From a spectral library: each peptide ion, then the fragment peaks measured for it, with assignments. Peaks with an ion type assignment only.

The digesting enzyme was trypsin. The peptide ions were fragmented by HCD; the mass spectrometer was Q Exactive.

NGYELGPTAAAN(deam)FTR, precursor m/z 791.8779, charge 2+
1006.498;1.00 (y10),
136.076;0.76 (imm. Y),
335.135;0.57 (b3),
949.469;0.57 (y9),
1119.588;0.52 (y11),
423.234;0.51 (y3),
680.335;0.23 (y6),
172.072;0.20 (b2),
464.175;0.18 (b4),
120.081;0.13 (imm. F),
447.147;0.13 (b4-NH3)
Confidence in the match: 98%

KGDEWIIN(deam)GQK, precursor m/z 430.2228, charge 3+
447.220;1.00 (y4),
129.102;0.81 (y1-H2O),
560.304;0.73 (y5),
147.113;0.68 (y1),
130.086;0.60 (y1-NH3),
616.273;0.57 (b5),
332.194;0.33 (y3),
159.092;0.31 (imm. W),
729.354;0.27 (b6),
598.268;0.18 (b5-H2O),
588.277;0.17 (a5),
301.115;0.16 (N(deam)GQ internal),
412.182;0.15 (b4-H2O),
102.055;0.13 (imm. E),
701.359;0.11 (a6),
301.150;0.11 (b3),
258.146;0.08 (y2-NH3)
Confidence in the match: 85%
Other candidates: KGDEWILN(deam)GQK - 15%

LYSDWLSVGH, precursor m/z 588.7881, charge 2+
136.076;1.00 (imm. Y),
249.160;0.79 (a2),
213.098;0.44 (y2),
900.419;0.32 (y8),
399.199;0.31 (y4),
156.077;0.29 (y1),
312.167;0.17 (y3),
277.154;0.15 (b2),
698.358;0.14 (y6),
159.092;0.14 (imm. W),
389.146;0.13 (SDW internal),
512.284;0.10 (y5),
110.072;0.09 (imm. H),
882.416;0.08 (y8-H2O)
Confidence in the match: 99%